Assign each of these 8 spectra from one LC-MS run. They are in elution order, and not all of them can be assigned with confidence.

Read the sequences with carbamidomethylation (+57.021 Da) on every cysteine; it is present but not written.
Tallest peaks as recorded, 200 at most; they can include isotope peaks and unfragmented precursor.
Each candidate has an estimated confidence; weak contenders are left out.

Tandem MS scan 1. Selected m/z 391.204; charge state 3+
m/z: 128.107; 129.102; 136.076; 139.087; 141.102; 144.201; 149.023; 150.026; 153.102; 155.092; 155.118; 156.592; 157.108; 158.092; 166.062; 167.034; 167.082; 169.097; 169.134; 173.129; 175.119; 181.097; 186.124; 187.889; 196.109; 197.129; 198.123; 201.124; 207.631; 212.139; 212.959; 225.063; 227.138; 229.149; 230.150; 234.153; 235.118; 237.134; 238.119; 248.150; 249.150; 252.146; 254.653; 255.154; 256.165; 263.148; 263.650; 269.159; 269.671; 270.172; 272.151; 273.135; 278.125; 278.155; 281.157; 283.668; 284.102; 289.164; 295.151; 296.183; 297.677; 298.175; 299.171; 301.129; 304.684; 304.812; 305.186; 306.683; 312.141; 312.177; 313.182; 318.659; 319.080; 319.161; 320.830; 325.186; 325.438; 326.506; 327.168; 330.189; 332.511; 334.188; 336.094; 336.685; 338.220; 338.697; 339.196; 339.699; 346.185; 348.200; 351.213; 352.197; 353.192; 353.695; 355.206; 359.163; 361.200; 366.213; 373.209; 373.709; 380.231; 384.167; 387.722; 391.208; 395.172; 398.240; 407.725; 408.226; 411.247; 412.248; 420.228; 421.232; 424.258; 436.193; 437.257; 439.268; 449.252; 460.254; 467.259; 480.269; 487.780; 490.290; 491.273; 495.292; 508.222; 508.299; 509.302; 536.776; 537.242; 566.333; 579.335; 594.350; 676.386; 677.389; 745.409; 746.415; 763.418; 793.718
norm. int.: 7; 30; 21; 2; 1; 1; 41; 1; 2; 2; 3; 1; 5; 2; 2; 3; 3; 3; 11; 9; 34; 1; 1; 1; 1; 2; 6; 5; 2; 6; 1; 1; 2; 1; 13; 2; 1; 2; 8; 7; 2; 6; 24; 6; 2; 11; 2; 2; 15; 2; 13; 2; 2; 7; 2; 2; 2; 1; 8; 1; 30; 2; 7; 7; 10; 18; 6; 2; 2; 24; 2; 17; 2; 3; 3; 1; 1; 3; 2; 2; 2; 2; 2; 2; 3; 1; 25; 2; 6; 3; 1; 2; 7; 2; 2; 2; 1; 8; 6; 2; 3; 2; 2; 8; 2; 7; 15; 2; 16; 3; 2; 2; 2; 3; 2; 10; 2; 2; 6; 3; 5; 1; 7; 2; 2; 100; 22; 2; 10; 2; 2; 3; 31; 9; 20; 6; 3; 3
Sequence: VTKS[Phospho]PAPVHR
Match probability: 0.99
Protein match: Eukaryotic translation initiation factor 4E transporter (EIF4ENIF1, Q9NRA8)
Residues: 667-676
Explained peaks: y2++ 156.592; y1-H2O+ 157.108; y1-NH3+ 158.092; a2+ 173.129; y1+ 175.119; b2+ 201.124; b5-H3PO4++ 248.150; y4++ 254.653; y4++ isotope 255.154; b6-H3PO4++ 283.668; y2-NH3+ 295.151; y2+ 312.177; y2+ isotope 313.182; y6-NH3++ 330.189; internal PVH 334.188; internal S[Phospho]PA 336.094; y6++ 338.697; y7-H3PO4++ 373.209; y7-H3PO4++ isotope 373.709; b4-H3PO4+ 398.240; y3+ 411.247; y3+ isotope 412.248; y8-H3PO4++ 437.257; y9-H3PO4++ 487.780; y4-H2O+ 490.290; y4-NH3+ 491.273; b5-H3PO4+ 495.292; y4+ 508.299; y4+ isotope 509.302; y9++ 536.776; b6-H3PO4+ 566.333; y5+ 579.335; y6+ 676.386; y6+ isotope 677.389; y7-H3PO4+ 745.409; y7-H3PO4+ isotope 746.415

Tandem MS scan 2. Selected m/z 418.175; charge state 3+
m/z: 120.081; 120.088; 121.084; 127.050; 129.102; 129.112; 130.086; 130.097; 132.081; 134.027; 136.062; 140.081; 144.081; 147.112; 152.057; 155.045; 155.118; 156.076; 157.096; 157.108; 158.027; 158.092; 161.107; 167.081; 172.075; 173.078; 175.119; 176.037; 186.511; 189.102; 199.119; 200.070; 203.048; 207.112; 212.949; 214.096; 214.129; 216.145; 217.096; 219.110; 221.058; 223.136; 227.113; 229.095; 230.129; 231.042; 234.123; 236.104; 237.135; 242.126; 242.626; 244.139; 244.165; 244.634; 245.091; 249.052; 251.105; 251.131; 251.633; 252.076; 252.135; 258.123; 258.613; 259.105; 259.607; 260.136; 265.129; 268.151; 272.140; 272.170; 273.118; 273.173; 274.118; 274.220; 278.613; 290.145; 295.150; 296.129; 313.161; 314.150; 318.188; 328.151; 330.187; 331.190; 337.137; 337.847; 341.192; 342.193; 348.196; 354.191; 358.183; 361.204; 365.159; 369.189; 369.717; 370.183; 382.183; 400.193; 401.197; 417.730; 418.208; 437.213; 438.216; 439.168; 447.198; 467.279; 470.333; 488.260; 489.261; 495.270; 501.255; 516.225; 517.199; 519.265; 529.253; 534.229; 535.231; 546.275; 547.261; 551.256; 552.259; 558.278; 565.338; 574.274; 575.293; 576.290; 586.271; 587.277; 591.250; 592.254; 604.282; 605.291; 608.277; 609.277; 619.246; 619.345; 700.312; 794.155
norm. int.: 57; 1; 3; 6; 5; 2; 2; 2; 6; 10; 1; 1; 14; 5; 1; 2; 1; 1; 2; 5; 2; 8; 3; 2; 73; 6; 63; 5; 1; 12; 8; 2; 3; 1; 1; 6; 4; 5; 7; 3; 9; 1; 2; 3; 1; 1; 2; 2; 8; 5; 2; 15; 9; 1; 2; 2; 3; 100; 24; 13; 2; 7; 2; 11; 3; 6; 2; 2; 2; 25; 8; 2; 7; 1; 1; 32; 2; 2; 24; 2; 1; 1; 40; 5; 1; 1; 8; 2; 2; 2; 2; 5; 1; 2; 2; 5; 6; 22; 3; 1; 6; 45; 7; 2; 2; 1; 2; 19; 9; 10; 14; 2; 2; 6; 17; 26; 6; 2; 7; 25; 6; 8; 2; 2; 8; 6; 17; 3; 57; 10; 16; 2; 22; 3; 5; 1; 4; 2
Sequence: RSS[Phospho]SFGNFDR
Match probability: 0.60
Other possibilities: RSSS[Phospho]FGNFDR (0.35)
Protein match: SAM domain-containing protein SAMSN-1 (SAMSN1, Q9NSI8)
Residues: 20-29
Explained peaks under the best match: immonium F 120.081; immonium F isotope 121.084; a1+ 129.112; y1-H2O+ 157.108; y1-NH3+ 158.092; y1+ 175.119; a2+ 216.145; y3++ 219.110; b2-NH3+ 227.113; b2+ 244.139; y2-NH3+ 273.118; y2+ 290.145; y5-NH3++ 296.129; b3-H3PO4+ 313.161; b4-H3PO4+ 400.193; b4-H3PO4+ isotope 401.197; y3+ 437.213; y3+ isotope 438.216; y4-NH3+ 534.229; y4-NH3+ isotope 535.231; b5-H3PO4+ 547.261; y4+ 551.256; y4+ isotope 552.259; y5-NH3+ 591.250; y5-NH3+ isotope 592.254; b6-H3PO4+ 604.282; y5+ 608.277; y5+ isotope 609.277

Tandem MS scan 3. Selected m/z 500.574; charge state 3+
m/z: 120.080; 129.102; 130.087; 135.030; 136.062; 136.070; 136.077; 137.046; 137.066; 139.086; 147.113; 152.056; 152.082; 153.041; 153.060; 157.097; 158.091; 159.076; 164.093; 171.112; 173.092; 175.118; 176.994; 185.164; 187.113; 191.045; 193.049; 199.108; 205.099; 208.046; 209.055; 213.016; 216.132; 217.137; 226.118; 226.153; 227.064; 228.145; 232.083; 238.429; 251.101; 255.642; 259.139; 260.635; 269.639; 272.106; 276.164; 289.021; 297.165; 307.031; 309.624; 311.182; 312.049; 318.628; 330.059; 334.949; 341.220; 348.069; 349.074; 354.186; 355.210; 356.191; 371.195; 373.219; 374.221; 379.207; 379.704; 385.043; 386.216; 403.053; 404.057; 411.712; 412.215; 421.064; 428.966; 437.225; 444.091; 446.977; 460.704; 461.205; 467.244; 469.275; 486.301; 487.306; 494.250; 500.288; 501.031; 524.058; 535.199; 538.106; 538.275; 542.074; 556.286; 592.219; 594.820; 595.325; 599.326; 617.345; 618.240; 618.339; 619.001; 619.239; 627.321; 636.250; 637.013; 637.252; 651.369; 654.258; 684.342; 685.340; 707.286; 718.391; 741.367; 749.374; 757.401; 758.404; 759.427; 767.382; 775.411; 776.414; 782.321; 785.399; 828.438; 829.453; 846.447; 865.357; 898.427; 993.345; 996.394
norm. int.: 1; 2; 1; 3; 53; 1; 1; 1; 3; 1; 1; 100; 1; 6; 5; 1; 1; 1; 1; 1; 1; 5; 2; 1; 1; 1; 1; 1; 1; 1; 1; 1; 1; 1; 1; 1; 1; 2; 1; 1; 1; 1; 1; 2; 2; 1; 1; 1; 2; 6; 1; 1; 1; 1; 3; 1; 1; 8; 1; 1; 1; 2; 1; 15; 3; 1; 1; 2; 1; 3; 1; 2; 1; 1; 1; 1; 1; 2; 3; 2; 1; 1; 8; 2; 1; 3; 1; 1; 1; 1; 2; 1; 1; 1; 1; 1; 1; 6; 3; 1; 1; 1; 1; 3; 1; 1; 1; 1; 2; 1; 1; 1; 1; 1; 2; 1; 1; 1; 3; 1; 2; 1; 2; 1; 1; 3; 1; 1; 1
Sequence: RAS[Phospho]GTTAGTMLPTR
Match probability: 0.70
Other possibilities: RASGT[Phospho]TAGTMLPTR (0.20); RASGTT[Phospho]AGTMLPTR (0.05)
Protein match: Isoform 2 of Diacylglycerol kinase zeta (DGKZ, Q13574-1)
Residues: 203-216
Explained peaks under the best match: y1-NH3+ 158.091; y1+ 175.118; y3++ 187.113; b2+ 228.145; y2-NH3+ 259.139; y2+ 276.164; b3-H3PO4+ 297.165; b6-H2O++ 318.628; b4-H3PO4+ 354.186; y3-H2O+ 355.210; y3-NH3+ 356.191; y3+ 373.219; y3+ isotope 374.221; y7-H2O++ 379.207; y4-NH3+ 469.275; y4+ 486.301; y4+ isotope 487.306; b5-H2O+ 535.199; b6-H3PO4+ 556.286; y5-H2O+ 599.326; y5+ 617.345; b7-H3PO4+ 627.321; b6-H2O+ 636.250; b6-H2O+ isotope 637.252; b6+ 654.258; b8-H3PO4+ 684.342; b8-H3PO4+ isotope 685.340; b7-H2O+ 707.286; y6+ 718.391; y7-H2O+ 757.401; y7-H2O+ isotope 758.404; y7+ 775.411; y7+ isotope 776.414; b8+ 782.321; y8-H2O+ 828.438; y8+ 846.447; b9-H2O+ 865.357; b10-H2O+ 996.394

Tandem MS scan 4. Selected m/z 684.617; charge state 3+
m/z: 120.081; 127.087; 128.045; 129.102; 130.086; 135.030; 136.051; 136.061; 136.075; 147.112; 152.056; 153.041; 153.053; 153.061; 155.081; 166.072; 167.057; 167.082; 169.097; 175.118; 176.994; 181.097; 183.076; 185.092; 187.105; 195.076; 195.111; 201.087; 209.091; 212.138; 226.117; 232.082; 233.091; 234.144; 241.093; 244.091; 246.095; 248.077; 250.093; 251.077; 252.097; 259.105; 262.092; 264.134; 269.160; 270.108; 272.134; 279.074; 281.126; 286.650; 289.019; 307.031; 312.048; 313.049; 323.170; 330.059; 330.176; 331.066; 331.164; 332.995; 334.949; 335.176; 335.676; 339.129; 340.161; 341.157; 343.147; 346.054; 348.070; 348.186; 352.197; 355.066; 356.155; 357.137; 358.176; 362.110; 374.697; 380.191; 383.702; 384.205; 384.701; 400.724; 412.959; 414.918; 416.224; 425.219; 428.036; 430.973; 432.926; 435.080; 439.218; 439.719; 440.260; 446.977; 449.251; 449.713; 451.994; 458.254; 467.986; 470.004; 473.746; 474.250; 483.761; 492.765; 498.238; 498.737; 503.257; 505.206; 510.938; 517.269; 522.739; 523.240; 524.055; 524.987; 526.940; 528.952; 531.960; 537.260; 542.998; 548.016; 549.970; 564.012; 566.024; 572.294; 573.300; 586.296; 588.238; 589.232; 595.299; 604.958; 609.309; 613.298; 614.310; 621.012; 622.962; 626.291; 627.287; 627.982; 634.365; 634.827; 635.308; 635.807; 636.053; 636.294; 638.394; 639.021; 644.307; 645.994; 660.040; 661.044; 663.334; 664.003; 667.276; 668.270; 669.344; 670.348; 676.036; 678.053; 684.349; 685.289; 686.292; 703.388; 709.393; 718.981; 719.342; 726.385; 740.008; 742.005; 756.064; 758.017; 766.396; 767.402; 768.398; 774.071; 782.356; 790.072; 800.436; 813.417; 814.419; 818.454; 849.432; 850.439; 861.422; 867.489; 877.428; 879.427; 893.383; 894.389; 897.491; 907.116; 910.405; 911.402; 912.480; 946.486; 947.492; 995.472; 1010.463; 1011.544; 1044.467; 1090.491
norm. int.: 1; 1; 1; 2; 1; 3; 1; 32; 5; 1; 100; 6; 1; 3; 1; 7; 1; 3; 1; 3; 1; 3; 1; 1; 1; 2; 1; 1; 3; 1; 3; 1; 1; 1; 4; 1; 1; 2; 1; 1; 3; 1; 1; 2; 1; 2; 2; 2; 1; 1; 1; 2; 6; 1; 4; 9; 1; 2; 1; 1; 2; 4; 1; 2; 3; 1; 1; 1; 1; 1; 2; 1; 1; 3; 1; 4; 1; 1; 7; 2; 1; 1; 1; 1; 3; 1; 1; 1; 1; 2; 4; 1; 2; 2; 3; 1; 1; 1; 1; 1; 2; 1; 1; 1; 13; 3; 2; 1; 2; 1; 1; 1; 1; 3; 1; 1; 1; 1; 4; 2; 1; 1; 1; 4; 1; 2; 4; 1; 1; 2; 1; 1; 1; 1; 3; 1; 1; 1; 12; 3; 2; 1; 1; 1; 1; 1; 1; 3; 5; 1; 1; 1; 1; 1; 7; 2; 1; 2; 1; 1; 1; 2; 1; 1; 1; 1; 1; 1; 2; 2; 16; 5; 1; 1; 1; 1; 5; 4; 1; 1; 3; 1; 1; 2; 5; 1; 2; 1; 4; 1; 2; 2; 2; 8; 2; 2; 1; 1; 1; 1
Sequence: YS[Phospho]PSNGPPQPT[Phospho]PPPHYR
Match probability: 0.85
Other possibilities: YSPS[Phospho]NGPPQPT[Phospho]PPPHYR (0.10)
Protein match: Protein CBFA2T3 (CBFA2T3, O75081)
Residues: 327-343
Explained peaks under the best match: immonium Y 136.075; y1+ 175.118; b2-H3PO4+ 233.091; y4++ 286.650; y5++ 335.176; y5++ isotope 335.676; y6++ 383.702; y6++ isotope 384.205; y7-H3PO4++ 425.219; y8-H3PO4++ 473.746; y8-H3PO4++ isotope 474.250; y8++ 522.739; y8++ isotope 523.240; y4+ 572.294; y4+ isotope 573.300; y10-H3PO4++ 586.296; b6-H3PO4+ 588.238; y11-H3PO4++ 634.827; y12-H3PO4++ 663.334; y5+ 669.344; y5+ isotope 670.348; y6+ 766.396; y6+ isotope 767.402; y6+ 2nd isotope 768.398; y7-H3PO4+ 849.432; y7-H3PO4+ isotope 850.439; b9-H3PO4+ 910.405; b9-H3PO4+ isotope 911.402; y8-H3PO4+ 946.486; y8-H3PO4+ isotope 947.492; y8+ 1044.467

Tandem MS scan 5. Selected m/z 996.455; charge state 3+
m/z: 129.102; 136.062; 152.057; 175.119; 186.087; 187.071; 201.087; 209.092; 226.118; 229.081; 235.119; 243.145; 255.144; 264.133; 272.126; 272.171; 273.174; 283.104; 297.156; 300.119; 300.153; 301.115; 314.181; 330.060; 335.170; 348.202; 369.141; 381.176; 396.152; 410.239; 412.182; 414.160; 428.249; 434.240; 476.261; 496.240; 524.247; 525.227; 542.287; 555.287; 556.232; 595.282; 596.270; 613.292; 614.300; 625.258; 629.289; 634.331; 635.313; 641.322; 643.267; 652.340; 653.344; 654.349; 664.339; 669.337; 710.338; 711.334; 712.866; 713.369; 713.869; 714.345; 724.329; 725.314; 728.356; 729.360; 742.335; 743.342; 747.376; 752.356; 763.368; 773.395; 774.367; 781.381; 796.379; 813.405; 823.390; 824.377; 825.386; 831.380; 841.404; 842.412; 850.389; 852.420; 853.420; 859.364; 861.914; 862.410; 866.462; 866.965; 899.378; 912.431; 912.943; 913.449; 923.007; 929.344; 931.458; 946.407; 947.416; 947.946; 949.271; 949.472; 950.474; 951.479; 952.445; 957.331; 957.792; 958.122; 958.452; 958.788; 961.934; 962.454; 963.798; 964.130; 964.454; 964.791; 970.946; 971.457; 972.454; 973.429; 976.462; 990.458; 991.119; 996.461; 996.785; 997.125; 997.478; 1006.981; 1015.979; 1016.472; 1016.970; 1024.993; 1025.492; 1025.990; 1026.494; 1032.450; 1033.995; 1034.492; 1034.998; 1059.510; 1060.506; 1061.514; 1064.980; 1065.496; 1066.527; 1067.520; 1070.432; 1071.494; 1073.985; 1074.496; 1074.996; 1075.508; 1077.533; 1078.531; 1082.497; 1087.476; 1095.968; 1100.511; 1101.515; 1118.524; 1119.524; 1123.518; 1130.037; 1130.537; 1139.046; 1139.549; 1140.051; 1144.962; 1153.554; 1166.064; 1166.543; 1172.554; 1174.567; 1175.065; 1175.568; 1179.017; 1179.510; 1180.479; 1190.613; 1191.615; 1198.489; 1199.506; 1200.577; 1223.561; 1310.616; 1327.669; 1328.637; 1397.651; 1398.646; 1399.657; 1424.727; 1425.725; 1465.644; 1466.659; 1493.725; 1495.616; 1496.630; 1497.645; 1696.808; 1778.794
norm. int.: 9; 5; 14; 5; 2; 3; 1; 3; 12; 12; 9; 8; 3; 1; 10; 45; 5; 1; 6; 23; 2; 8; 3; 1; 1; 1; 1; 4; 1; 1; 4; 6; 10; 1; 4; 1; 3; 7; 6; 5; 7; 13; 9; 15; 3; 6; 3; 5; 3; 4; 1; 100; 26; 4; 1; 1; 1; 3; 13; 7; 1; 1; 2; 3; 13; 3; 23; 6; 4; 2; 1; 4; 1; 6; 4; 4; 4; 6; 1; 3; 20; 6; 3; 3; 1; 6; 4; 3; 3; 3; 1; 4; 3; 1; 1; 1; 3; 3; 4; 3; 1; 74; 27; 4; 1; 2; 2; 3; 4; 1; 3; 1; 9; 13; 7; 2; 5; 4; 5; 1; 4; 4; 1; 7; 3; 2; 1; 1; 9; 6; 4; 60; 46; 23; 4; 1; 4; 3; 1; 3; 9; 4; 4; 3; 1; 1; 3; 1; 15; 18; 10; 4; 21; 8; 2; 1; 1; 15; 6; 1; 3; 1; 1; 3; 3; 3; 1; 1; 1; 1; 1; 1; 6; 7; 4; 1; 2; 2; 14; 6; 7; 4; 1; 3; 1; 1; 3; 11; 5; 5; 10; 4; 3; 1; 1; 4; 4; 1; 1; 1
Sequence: [Acetyl]-ADANKAEVPGATGGDS[Phospho]PHLQPAEPPGEPR
Match probability: 0.99
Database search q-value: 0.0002
Protein match: Myelin expression factor 2 (MYEF2, Q9P2K5)
Residues: 2-30
Explained peaks: y1+ 175.119; internal AN 186.087; internal DA 187.071; a2+ 201.087; internal QP 226.118; b2+ 229.081; internal PH 235.119; internal NK 243.145; y2-NH3+ 255.144; a3+ 272.126; y2+ 272.171; y2+ isotope 273.174; internal QPA 297.156; b3+ 300.119; internal AEV 300.153; internal DAN 301.115; internal ANK 314.181; internal PHL 348.202; internal EPPG 381.176; b4-H2O+ 396.152; internal LQPA 410.239; b4+ 414.160; internal KAEV 428.249; internal PHLQ 476.261; b5-H2O+ 524.247; b5-NH3+ 525.227; y5+ 555.287; b6-H2O+ 595.282; b6-NH3+ 596.270; b6+ 613.292; b6+ isotope 614.300; y6-H2O+ 634.331; y6-NH3+ 635.313; y6+ 652.340; y6+ isotope 653.344; y6+ 2nd isotope 654.349; y12++ 664.339; y13++ 712.866; y13++ isotope 713.369; y13++ 2nd isotope 713.869; a7+ 714.345; b7-H2O+ 724.329; b7-NH3+ 725.314; b7+ 742.335; b7+ isotope 743.342; y14-H3PO4++ 747.376; y7-H2O+ 763.368; y7+ 781.381; a8+ 813.405; b8-H2O+ 823.390; b8-NH3+ 824.377; b8-NH3+ isotope 825.386; b8+ 841.404; b8+ isotope 842.412; b18-H3PO4++ 850.389; y8+ 852.420; y8+ isotope 853.420; y17-H3PO4++ 861.914; y17-H3PO4++ isotope 862.410; b18++ 899.378; y18-H3PO4++ 912.431; y9-H2O+ 931.458; y19-H3PO4++ 947.946; y9+ 949.472; y9+ isotope 950.474; y9+ 2nd isotope 951.479; p-H3PO4+++ 963.798; p-H3PO4+++ isotope 964.130; y20-H3PO4++ 976.462; p-H2O+++ 990.458; y21-H3PO4++ 1024.993; y21-H3PO4++ isotope 1025.492; y21-H3PO4++ 2nd isotope 1025.990; y21-H3PO4++ 3rd isotope 1026.494; y10-NH3+ 1060.506; y10-NH3+ isotope 1061.514; y21-H2O++ 1064.980; y21++ 1073.985; y21++ isotope 1074.496; y21++ 2nd isotope 1074.996; y10+ 1077.533; y10+ isotope 1078.531; b23-H3PO4++ 1119.524; y22++ 1123.518; y23-H3PO4++ 1139.046; y23-H3PO4++ isotope 1139.549; y23-H3PO4++ 2nd isotope 1140.051; y24-H3PO4++ 1174.567; y24-H3PO4++ isotope 1175.065; y24-H3PO4++ 2nd isotope 1175.568; y11+ 1190.613; y11+ isotope 1191.615; y24++ 1223.561; y12+ 1327.669; y13+ 1424.727; y13+ isotope 1425.725; b16-H3PO4+ 1465.644; b16-H3PO4+ isotope 1466.659

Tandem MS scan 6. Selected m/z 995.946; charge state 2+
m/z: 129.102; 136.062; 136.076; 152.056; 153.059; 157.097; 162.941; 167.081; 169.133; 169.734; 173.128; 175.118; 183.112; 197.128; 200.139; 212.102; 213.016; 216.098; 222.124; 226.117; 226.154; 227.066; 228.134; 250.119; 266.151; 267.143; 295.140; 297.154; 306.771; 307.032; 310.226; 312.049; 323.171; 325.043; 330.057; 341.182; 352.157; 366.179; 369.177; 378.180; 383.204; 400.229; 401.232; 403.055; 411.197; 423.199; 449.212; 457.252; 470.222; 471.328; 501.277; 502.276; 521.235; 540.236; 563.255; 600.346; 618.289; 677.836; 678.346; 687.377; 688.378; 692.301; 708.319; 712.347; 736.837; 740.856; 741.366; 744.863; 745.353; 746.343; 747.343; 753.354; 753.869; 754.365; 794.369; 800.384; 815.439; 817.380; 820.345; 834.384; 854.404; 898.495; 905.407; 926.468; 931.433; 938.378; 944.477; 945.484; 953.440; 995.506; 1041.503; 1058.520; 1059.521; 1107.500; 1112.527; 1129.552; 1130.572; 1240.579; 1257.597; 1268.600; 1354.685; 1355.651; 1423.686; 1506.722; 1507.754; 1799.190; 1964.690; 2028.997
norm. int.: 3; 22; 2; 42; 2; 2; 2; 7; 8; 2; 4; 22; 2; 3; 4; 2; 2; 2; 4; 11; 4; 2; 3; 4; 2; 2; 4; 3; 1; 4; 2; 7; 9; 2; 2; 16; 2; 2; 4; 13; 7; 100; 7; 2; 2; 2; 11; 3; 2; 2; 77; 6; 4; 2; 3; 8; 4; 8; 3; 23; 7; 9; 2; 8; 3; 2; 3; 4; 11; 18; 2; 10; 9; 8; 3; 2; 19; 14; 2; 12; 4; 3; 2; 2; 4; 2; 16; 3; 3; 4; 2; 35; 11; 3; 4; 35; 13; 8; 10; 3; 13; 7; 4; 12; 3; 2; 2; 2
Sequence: [Gln->pyro-Glu]-QGSITS[Phospho]PQANEQSVTPQR
Match probability: 0.99
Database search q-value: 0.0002
Protein match: Serine/arginine repetitive matrix protein 2 (SRRM2, Q9UQ35)
Residues: 852-869
Explained peaks: y1+ 175.118; internal QS 216.098; internal PQ 226.117; internal PQA 297.154; a4+ 341.182; b4+ 369.177; y3-NH3+ 383.204; y3+ 400.229; y3+ isotope 401.232; internal PQAN 411.197; b5+ 470.222; y4+ 501.277; y4+ isotope 502.276; internal PQANE 540.236; y5+ 600.346; y12++ 677.836; y6+ 687.377; y6+ isotope 688.378; y13-H3PO4++ 712.347; y7+ 815.439; y8-H2O+ 926.468; y17-H2O++ 931.433; y8+ 944.477; y8+ isotope 945.484; y9-NH3+ 1041.503; y9+ 1058.520; y9+ isotope 1059.521; y10-NH3+ 1112.527; y10+ 1129.552; y11-NH3+ 1240.579; y11+ 1257.597; y12+ 1354.685; y13-H3PO4+ 1423.686

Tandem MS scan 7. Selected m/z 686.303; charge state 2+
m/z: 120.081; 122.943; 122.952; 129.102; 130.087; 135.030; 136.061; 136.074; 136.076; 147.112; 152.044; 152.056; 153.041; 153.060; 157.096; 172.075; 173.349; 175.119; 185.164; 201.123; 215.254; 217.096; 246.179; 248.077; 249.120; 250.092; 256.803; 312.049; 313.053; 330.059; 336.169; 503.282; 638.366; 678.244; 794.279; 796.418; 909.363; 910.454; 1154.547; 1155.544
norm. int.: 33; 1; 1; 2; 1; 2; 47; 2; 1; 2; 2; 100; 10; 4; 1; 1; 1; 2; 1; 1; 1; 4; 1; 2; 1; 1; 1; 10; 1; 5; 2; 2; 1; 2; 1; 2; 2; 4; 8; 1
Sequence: FS[Phospho]FNSSYNVVK
Match probability: 0.99
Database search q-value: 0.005
Protein match: Swi5-dependent recombination DNA repair protein 1 homolog (SFR1, Q86XK3)
Residues: 60-70
Explained peaks: immonium F 120.081; y1-H2O+ 129.102; y1-NH3+ 130.087; immonium Y 136.076; y1+ 147.112; b2-H3PO4+ 217.096; y2+ 246.179; y7+ 796.418; y8+ 910.454

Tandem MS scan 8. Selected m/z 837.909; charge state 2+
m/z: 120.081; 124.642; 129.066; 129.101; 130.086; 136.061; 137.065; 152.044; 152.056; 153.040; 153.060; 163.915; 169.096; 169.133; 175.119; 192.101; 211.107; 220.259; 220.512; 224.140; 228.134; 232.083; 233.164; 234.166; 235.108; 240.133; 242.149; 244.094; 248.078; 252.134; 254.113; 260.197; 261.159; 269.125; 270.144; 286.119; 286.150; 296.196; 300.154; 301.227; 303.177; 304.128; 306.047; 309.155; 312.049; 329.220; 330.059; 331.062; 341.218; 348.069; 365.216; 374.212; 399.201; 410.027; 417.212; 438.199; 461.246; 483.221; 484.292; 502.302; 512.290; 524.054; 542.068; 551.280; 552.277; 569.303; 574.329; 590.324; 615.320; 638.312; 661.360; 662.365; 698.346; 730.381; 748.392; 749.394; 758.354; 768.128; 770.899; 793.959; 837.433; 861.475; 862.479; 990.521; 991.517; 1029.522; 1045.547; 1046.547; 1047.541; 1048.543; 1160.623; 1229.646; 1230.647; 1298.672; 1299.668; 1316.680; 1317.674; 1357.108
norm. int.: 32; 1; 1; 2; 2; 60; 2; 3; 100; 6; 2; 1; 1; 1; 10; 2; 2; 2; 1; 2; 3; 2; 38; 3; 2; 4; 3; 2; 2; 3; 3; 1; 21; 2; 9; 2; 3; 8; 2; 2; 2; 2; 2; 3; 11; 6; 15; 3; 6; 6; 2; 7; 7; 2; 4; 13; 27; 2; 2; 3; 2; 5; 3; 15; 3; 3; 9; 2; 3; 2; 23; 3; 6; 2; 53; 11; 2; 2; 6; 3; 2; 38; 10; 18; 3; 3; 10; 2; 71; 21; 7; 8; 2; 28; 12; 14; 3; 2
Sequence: LFSS[Phospho]LGELSSISAQR
Match probability: 0.85
Other possibilities: LFS[Phospho]SLGELSSISAQR (0.10)
Protein match: SH3 and multiple ankyrin repeat domains protein 3 (SHANK3, Q9BYB0)
Residues: 1611-1625
Explained peaks under the best match: immonium F 120.081; y1+ 175.119; a2+ 233.164; a2+ isotope 234.166; internal FS 235.108; b2+ 261.159; y2-NH3+ 286.150; internal LGE 300.154; y2+ 303.177; y3+ 374.212; b4-H3PO4+ 417.212; y4+ 461.246; y5+ 574.329; y12-H3PO4++ 615.320; y6+ 661.360; y6+ isotope 662.365; y7-H2O+ 730.381; y7+ 748.392; y7+ isotope 749.394; y8+ 861.475; y8+ isotope 862.479; y9+ 990.521; y9+ isotope 991.517; y10-H2O+ 1029.522; y10+ 1047.541; y10+ isotope 1048.543; y11+ 1160.623; y12-H3PO4+ 1229.646; y12-H3PO4+ isotope 1230.647; y13-H3PO4+ 1316.680; y13-H3PO4+ isotope 1317.674

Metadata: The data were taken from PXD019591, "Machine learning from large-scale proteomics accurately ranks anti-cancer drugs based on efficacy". Sample origin: Homo sapiens. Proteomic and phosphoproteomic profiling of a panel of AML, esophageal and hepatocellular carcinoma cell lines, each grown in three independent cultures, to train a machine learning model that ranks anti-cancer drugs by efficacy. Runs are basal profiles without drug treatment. Sample conditions: material: cancer cell line. Protease: trypsin. Instrument used: Q Exactive Plus. Fragmentation used: HCD.